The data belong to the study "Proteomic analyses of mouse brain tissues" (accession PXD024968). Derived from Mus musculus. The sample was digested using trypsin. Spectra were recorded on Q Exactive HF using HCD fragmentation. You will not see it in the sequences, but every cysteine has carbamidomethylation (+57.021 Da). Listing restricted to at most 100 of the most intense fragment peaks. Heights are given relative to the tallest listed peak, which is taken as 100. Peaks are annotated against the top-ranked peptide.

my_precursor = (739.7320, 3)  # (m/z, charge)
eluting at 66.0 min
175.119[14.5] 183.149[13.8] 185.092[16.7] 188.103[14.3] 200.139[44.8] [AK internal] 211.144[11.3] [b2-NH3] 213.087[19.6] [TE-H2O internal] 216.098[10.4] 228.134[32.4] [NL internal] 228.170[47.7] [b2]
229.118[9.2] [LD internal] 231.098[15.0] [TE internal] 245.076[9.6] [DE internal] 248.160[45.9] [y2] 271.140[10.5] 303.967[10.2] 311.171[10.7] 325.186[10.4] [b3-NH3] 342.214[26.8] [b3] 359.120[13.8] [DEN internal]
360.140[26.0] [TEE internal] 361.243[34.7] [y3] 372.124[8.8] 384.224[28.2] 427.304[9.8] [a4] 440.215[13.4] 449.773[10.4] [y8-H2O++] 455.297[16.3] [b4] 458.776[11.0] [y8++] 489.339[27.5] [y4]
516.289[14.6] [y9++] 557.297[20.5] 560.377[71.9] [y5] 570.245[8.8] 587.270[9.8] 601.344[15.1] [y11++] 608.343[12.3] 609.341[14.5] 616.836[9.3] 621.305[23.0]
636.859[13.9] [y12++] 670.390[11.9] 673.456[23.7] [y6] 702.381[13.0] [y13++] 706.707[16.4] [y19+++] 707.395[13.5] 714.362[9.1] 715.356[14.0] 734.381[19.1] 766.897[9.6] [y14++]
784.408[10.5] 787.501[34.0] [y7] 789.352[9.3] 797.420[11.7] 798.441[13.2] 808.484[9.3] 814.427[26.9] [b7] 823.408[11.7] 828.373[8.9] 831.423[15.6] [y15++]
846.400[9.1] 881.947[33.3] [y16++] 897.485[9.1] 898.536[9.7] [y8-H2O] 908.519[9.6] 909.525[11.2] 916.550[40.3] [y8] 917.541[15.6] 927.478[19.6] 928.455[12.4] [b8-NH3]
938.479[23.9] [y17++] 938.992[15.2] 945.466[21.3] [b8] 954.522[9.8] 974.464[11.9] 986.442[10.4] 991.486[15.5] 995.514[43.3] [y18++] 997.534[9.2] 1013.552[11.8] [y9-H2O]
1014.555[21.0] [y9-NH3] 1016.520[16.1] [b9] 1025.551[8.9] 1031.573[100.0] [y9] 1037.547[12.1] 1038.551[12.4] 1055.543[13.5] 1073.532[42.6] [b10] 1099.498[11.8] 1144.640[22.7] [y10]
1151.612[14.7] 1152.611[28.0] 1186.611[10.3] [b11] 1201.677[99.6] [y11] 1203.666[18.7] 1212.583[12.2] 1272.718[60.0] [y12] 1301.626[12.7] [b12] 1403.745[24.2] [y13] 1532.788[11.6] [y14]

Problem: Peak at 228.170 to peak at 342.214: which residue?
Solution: It works out to 114.044, which fits asparagine (N) (residue mass 114.043).

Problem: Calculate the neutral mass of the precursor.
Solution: Taking the proton mass 1.00728 off the m/z and then multiplying by 3 gives 2216.174 Da.

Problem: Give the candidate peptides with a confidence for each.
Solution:
#1 VKNLTEEMAGLDENIAKLTK: 99%